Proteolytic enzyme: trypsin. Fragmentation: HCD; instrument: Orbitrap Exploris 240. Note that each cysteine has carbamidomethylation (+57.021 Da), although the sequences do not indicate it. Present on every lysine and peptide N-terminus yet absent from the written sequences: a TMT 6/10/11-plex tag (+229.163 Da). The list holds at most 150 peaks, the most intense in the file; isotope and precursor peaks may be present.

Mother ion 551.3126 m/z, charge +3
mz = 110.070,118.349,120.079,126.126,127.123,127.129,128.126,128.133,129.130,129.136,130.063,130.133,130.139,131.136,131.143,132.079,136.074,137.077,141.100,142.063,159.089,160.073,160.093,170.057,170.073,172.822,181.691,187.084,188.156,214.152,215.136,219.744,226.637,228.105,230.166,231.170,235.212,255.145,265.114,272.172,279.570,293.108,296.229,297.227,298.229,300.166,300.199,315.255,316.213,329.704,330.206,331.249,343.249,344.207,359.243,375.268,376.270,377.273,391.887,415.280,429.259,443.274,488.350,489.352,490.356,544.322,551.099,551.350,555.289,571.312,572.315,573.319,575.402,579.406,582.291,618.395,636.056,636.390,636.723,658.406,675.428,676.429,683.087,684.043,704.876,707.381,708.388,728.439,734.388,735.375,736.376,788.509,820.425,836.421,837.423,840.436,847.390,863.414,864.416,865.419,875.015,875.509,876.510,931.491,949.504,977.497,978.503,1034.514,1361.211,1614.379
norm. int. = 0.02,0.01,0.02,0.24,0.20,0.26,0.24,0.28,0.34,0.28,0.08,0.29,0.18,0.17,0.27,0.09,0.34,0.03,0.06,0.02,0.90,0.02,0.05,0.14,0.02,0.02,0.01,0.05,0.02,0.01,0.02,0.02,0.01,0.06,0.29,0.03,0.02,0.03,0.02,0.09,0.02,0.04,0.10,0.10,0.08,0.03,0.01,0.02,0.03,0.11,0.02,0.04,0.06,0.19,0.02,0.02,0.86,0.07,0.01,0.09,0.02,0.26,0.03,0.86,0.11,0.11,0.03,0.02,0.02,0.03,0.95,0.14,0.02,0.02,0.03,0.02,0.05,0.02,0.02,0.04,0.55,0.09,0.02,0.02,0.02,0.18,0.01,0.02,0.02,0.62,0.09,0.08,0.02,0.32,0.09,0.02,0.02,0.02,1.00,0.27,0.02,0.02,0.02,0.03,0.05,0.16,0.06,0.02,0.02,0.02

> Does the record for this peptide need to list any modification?
Modifications to report: none.

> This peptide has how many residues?
Its length is 9 residues.

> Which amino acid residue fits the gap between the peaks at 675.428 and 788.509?
The spacing comes out at 113.081. That corresponds to leucine or isoleucine (L/I), residue mass 113.084.

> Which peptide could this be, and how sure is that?
- NVEYEIWLK (secure, 99%)

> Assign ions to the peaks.
126.13 (tag reporter), 127.12 (tag reporter), 127.13 (tag reporter), 128.13 (tag reporter), 128.13 (tag reporter), 129.13 (tag reporter), 129.14 (tag reporter), 130.13 (tag reporter), 130.14 (tag reporter), 131.14 (tag reporter), 131.14 (tag reporter), 136.07 (Imm-Y), 137.08 (Imm-Y isotope), 159.09 (Imm-W), 160.09 (Imm-W isotope), 230.17 (whole tag), 231.17 (whole tag isotope), 265.11 (int(EY-CO)), 272.17 (int(IW-CO)), 293.11 (int(EY)), 300.17 (int(IW)), 316.21 (a1), 329.70 (y3-NH3++), 330.21 (y3-NH3++ isotope), 344.21 (b1), 359.24 (y1-NH3), 376.27 (y1), 377.27 (y1 isotope), 415.28 (a2), 443.27 (b2), 489.35 (y2), 490.36 (y2 isotope), 544.32 (a3), 555.29 (b3-NH3), 572.32 (b3), 573.32 (b3 isotope), 658.41 (y3-NH3), 675.43 (y3), 676.43 (y3 isotope), 707.38 (a4), 708.39 (a4 isotope), 735.38 (b4), 736.38 (b4 isotope), 788.51 (y4), 836.42 (a5), 837.42 (a5 isotope), 847.39 (b5-NH3), 864.42 (b5), 865.42 (b5 isotope), 949.50 (a6), 977.50 (b6), 978.50 (b6 isotope)

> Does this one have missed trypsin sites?
No, none.